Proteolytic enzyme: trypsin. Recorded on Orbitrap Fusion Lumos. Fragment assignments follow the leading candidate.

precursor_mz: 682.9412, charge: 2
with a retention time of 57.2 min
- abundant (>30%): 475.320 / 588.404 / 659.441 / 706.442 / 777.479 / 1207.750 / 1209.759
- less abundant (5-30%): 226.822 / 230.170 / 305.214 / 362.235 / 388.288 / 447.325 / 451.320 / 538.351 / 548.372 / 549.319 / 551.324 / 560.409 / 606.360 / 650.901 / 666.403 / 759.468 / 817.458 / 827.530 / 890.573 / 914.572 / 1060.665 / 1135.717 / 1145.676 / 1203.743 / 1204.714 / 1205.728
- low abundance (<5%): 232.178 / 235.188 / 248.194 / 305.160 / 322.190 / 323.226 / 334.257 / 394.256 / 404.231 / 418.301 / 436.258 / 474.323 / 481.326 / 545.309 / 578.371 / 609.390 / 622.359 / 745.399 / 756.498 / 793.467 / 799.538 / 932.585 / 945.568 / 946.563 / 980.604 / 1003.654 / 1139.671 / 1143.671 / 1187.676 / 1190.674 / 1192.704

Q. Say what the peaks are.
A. 305.21 -> cleaved tag | 362.24 -> b1 | 447.33 -> a2 | 451.32 -> y1 | 475.32 -> b2 | 538.35 -> y2 | 560.41 -> a3 | 588.40 -> b3 | 609.39 -> y3 | 659.44 -> b4 | 706.44 -> y4 | 756.50 -> b5 | 759.47 -> y5-H2O | 777.48 -> y5 | 799.54 -> a6 | 827.53 -> b6 | 1003.65 -> y7

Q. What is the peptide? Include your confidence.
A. [TMTpro]-GLIAPASK[TMTpro]
How sure: 0.99

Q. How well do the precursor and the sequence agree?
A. Error in ppm: -0.4 (calculated m/z 682.9415).

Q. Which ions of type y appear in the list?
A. y1, y2, y3, y4, y5 and y7.

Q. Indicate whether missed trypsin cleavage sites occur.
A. None present.

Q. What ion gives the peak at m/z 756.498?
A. The annotation at m/z 756.498 is b5, which stands for the first 5 residues (GLIAP), charge 1+.